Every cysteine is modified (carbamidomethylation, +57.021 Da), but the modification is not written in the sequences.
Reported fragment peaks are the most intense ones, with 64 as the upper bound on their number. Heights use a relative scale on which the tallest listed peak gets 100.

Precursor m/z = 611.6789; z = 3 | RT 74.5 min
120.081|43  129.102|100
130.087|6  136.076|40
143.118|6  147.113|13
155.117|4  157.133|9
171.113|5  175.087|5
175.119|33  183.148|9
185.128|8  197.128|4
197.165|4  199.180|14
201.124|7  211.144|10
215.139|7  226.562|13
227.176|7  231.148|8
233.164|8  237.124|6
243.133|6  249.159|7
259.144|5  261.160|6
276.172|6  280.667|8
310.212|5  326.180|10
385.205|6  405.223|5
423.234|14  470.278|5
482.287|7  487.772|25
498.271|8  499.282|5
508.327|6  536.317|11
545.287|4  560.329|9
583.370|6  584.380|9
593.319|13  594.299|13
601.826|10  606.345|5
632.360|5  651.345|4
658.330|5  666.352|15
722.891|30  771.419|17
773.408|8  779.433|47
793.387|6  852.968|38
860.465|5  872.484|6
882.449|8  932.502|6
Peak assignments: y1 +R (175.119); y4 +TQR (560.329); y4++ (280.667); y8++ (487.772); y9++ +D (545.287); y10++ +L (601.826); y11++ +E (666.352); y12++ +L (722.891); y13++ +L (779.433); y14++ +F (852.968); b2 +KF (276.172); y5-NH3 (658.330); y10-NH3++ (593.319); b2-NH3 (259.144); imm F (120.081)
Sequence: KFLLELDSVLDTQRR
How sure: firm
Modified residues: none | Molecular formula: C81H137N23O25 | Monoisotopic mass: 1832.0156 Da | Error: -0.4 ppm | Share of listed intensity explained: 37% | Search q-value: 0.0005 | From protein: Protein translocase subunit SecA (secA, H9UDU6) | Position in protein: 644-658 | Protein's organism: Fervidobacterium pennivorans | Measured neutral mass: 1832.015 Da | Order taken from the database: S8-D11, T12-R14

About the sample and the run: The sample was obtained from Fervidobacterium pennivorans DSM 9078. The proteins had been digested by trypsin. Instrument = Orbitrap Exploris 480.